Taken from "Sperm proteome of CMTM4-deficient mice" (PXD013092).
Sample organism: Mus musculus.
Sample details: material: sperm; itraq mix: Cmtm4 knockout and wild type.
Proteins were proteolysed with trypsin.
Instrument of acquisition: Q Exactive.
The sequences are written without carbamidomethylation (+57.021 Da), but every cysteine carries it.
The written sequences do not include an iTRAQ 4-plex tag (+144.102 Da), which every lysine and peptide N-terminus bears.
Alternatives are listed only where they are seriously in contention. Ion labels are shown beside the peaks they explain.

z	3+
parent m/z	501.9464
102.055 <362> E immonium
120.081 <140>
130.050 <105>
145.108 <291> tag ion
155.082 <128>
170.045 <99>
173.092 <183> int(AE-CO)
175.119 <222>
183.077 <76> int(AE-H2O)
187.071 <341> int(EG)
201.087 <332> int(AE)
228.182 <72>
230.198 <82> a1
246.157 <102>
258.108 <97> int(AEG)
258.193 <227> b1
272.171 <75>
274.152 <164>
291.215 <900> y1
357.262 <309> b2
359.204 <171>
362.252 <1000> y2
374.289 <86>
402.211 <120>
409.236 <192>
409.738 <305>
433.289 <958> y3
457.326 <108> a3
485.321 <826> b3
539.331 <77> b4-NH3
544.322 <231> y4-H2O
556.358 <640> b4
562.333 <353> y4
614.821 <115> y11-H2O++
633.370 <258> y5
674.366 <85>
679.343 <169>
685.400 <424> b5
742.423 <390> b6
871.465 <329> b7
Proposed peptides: {"IVQAEGEAEAAK": "high, 99%"}
Formula: C59[13C]6H110N16[15N]2O22
Calculated mass: 1502.8184 Da
Precursor mass error: -0.7 ppm
Explained intensity: 80%
Cleavages seen: 11 of 11
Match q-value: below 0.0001
Protein: Prohibitin-2 (Phb2, O35129)
Taxon: Mus musculus
Neutral mass: 1502.817 Da